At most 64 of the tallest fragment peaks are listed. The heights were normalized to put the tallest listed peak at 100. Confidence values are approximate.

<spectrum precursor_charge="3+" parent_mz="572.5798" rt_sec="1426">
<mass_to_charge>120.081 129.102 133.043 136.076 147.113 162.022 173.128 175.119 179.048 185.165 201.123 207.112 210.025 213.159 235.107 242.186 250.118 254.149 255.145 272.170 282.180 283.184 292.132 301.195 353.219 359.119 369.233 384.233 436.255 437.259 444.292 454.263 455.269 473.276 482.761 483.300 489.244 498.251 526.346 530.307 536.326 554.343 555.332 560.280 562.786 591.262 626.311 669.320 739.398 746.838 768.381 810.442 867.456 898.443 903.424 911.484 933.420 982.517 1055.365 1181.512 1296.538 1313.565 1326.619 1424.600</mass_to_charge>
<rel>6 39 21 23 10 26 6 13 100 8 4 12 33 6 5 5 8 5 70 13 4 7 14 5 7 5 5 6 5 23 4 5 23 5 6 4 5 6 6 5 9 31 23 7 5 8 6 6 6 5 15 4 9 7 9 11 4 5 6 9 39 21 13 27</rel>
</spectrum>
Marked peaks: 179.048 is y1 +C(+57.02) | 292.132 is y2 +L | 242.186 is b2 +LK | 903.424 is b8 | 1181.512 is b10 +YD | 591.262 is b10++ | 1296.538 is b11 +D | 1424.600 is b12 +Q | 282.180 is b3-NH3 | 207.112 is b4-NH3++ | 359.119 is int DDQ | 133.043 is immonium C(cam) | 136.076 is immonium Y
Assignment: LKGMKDDDYDDQLC(+57.02)
Match confidence: 90%
Mods: carbamidomethylation on C14
Molecular formula: C70H110N18O28S2
Calculated monoisotopic mass: 1714.7178 Da
Matched intensity: 33%
Bond coverage: 6 of 13
Precursor neutral mass: 1714.718 Da

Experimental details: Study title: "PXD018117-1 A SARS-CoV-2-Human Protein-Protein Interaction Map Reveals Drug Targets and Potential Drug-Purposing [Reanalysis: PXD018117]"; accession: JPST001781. The protease here was trypsin. The data come from Q Exactive Plus.